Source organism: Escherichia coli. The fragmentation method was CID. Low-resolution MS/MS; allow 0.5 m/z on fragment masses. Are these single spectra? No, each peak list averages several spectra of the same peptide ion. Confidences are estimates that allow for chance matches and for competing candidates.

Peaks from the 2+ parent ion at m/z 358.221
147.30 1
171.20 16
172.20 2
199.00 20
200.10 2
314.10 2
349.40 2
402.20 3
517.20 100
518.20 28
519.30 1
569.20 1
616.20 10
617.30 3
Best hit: VVDLAAK
Confidence in the match: possible
Other possibilities: VVDGVVK - unlikely
The evidence is split between these peptides.
Ion assignments for the leading candidate: 171.20 (a2), 199.00 (b2), 314.10 (b3), 349.40 (precursor-18(2+)), 402.20 (y4), 517.20 (y5), 518.20 (y5 iso1), 569.20 (b6), 616.20 (y6), 617.30 (y6 iso1)